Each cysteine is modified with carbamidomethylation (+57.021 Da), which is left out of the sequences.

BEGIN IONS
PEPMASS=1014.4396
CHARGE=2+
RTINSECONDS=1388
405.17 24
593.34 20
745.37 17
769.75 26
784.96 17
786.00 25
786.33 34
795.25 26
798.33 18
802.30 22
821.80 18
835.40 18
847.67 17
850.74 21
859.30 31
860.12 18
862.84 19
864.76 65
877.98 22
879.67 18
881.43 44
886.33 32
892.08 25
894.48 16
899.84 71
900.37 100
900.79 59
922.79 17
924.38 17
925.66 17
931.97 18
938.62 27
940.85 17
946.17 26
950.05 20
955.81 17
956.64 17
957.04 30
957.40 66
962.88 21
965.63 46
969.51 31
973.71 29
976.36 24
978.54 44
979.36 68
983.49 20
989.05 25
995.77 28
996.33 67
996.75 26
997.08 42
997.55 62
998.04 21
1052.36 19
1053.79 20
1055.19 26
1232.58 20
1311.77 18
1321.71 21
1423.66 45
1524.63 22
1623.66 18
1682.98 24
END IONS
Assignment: VHGNNGSGNNTGQGETVEQE, 90%
Chemical formula: C78H122N28O36
Precursor error: +3.4 ppm
Explained intensity: 8%
Backbone bonds with an ion: 4 of 19
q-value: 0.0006
Order not shown by the fragments: V1-T11, G12-E15, E18-E20
Ions assigned: 405.17 (y3+) | 976.36 (y9+) | 1052.36 (b11+) | 1423.66 (b15+) | 1524.63 (b16+) | 1623.66 (b17+)

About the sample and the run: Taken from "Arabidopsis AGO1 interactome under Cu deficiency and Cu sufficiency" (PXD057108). The analysed material came from Arabidopsis thaliana. Recorded for this sample: strain: Col-0; material: seedlings; time: 12 days growth; extract: Strep-Tactin affinity purification of TST-AGO1 complexes. Peptides were produced with trypsin as the protease. Tandem mass spectra were obtained on Orbitrap Fusion by means of CID fragmentation. Fragments were measured at unit resolution, so match them within 0.5 m/z.